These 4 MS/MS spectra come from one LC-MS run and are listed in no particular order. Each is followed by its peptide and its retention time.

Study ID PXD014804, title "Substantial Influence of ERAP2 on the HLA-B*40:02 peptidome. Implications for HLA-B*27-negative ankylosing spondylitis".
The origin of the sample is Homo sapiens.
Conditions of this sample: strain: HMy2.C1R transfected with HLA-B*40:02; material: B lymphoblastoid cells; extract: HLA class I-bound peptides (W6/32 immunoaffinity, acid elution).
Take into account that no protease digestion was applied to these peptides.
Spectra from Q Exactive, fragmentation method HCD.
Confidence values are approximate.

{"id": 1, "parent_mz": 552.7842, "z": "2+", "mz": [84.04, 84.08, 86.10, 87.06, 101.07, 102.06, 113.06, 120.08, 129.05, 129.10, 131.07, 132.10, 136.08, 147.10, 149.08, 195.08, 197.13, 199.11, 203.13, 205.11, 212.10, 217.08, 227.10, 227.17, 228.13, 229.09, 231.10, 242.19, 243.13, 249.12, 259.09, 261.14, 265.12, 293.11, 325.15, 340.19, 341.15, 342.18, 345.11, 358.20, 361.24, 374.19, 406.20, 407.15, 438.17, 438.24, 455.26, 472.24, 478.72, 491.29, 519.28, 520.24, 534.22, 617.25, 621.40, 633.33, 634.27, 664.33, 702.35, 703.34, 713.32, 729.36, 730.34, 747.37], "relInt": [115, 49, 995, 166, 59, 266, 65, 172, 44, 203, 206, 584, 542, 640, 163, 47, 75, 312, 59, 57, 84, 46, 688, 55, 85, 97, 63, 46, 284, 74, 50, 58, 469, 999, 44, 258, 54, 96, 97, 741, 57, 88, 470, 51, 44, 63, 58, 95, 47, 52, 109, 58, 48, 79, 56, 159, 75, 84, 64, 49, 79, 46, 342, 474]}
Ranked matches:
  YEILNNPEL	very high
Fragment matches: 132.10 -> y1; 261.14 -> y2; 358.20 -> y3; 472.24 -> y4; 293.11 -> b2; 406.20 -> b3; 519.28 -> b4; 633.33 -> b5; 747.37 -> b6; 243.13 -> y2-H2O; 340.19 -> y3-H2O; 729.36 -> b6-H2O; 730.34 -> b6-NH3; 265.12 -> a2; 491.29 -> a4; 199.11 -> int PE-CO; 212.10 -> int NP; 227.10 -> int PE; 227.17 -> int IL; 228.13 -> int LN; 229.09 -> int NN; 341.15 -> int NPE; 342.18 -> int LNN; 455.26 -> int ILNN; 84.04 -> immonium E-H2O; 86.10 -> immonium L/I; 87.06 -> immonium N; 102.06 -> immonium E; 136.08 -> immonium Y
Eluted at 81.5 min

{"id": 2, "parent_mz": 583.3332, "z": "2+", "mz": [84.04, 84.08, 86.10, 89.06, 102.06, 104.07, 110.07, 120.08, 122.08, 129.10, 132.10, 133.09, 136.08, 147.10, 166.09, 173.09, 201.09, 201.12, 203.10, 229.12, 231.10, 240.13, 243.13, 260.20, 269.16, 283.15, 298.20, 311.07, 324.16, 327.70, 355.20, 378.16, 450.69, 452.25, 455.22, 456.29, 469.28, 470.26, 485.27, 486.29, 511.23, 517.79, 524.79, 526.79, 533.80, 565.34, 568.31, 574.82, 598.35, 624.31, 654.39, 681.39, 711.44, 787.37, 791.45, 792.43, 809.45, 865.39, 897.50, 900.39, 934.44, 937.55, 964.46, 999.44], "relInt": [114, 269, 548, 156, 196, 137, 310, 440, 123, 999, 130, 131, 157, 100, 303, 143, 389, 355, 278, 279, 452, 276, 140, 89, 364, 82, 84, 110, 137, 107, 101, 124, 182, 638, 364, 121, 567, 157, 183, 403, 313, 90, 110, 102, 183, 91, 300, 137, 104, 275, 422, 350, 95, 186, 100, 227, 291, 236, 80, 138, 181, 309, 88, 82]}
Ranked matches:
  VEKQLLGEHL	very high
Fragment matches: 132.10 -> y1; 269.16 -> y2; 455.22 -> y4; 568.31 -> y5; 681.39 -> y6; 809.45 -> y7; 937.55 -> y8; 469.28 -> y8++; 533.80 -> y9++; 229.12 -> b2; 485.27 -> b4; 598.35 -> b5; 711.44 -> b6; 897.50 -> b8; 517.79 -> b9++; 792.43 -> y7-NH3; 524.79 -> y9-H2O++; 201.12 -> a2; 574.82 -> parent-NH3++; 84.04 -> immonium E-H2O; 84.08 -> immonium K-NH3; 86.10 -> immonium L/I; 102.06 -> immonium E; 110.07 -> immonium H
Eluted at 54.1 min

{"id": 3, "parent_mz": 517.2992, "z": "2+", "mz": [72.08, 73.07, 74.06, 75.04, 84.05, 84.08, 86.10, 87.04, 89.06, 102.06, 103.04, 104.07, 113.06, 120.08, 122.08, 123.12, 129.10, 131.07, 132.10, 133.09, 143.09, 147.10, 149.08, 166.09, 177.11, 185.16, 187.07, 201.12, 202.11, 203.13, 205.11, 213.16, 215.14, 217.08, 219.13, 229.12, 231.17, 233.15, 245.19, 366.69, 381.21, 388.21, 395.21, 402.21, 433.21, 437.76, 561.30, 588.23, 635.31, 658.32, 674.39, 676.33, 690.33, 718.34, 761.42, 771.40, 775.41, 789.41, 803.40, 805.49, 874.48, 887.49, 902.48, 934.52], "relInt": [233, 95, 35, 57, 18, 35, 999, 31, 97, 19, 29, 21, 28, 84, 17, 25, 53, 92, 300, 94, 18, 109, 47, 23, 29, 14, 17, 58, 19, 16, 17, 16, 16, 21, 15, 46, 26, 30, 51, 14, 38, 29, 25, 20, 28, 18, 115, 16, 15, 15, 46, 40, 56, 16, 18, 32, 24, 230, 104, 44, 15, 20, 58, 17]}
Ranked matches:
  VEKFGDLIL	very high
Fragment matches: 132.10 -> y1; 245.19 -> y2; 805.49 -> y7; 934.52 -> y8; 229.12 -> b2; 561.30 -> b5; 676.33 -> b6; 789.41 -> b7; 395.21 -> b7++; 658.32 -> b6-H2O; 771.40 -> b7-H2O; 201.12 -> a2; 761.42 -> a7; 433.21 -> int FGDL; 72.08 -> immonium V; 84.05 -> immonium E-H2O; 84.08 -> immonium K-NH3; 86.10 -> immonium L/I; 102.06 -> immonium E; 120.08 -> immonium F
Eluted at 89.4 min

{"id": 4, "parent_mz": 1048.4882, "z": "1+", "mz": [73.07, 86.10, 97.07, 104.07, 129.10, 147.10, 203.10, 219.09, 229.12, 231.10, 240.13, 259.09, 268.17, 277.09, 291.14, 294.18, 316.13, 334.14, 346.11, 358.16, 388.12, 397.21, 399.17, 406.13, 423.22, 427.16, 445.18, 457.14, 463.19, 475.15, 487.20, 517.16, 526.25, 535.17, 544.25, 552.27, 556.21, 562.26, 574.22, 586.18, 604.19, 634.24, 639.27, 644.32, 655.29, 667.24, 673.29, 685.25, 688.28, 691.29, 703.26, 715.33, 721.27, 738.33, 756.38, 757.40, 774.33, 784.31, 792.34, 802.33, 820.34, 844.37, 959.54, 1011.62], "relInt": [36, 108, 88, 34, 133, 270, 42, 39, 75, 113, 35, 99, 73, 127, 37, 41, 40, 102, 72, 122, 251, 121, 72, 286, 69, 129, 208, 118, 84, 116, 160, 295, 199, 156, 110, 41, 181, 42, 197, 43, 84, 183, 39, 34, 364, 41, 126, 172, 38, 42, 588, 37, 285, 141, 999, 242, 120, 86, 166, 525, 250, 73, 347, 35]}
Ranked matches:
  VEEEM[+15.9949]SVPL	very high
Fragment matches: 229.12 -> b2; 358.16 -> b3; 487.20 -> b4; 634.24 -> b5; 721.27 -> b6; 820.34 -> b7; 756.38 -> y7-CH4SO; 703.26 -> b6-H2O; 802.33 -> b7-H2O; 792.34 -> a7; 316.13 -> int M[+15.9949]SV-H2O; 334.14 -> int M[+15.9949]SV; 406.13 -> int EEM[+15.9949]; 463.19 -> int EM[+15.9949]SV; 535.17 -> int EEEM[+15.9949]; 86.10 -> immonium L/I
Eluted at 58.0 min